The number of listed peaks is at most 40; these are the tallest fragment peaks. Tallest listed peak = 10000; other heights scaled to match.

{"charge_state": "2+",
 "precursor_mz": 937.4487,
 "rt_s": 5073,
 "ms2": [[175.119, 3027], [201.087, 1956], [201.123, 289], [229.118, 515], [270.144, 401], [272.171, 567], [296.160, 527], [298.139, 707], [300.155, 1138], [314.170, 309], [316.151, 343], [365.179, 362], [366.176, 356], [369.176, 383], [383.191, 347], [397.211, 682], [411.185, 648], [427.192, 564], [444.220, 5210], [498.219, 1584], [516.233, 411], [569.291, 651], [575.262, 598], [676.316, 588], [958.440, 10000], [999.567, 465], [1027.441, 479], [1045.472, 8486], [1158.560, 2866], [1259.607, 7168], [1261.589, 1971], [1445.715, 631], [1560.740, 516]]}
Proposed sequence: EALDSVTLSPGQTMPGDR
ID confidence: 99%
Molecular formula: C77H128N22O30S; Matched intensity: 88%; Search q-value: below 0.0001; Source protein: MOSC domain protein (SPO0531, Q5LW12); Protein's organism: Ruegeria pomeroyi; Measured neutral mass: 1872.883 Da; Order taken from the database: E1-A2, P10-Q12, P15-D17
Ions assigned: {"y1": 175.119, "b2": 201.087, "VT internal": 201.123, "LD internal": 229.118, "b3-H2O": 296.160, "LDS-H2O internal": 298.139, "ALD internal": 300.155, "b3": 314.170, "LDS internal": 316.151, "b4-H2O": 411.185, "y4-NH3": 427.192, "y4": 444.220, "b5-H2O": 498.219, "b5": 516.233, "y5": 575.262, "y6": 676.316, "y9": 958.440, "y10": 1045.472, "y11": 1158.560, "y12": 1259.607, "y14": 1445.715, "y15": 1560.740}

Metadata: The study's record names Alteromonas macleodii and Ruegeria pomeroyi DSS-3. Digest: trypsin. The mass spectrometer was Orbitrap Fusion.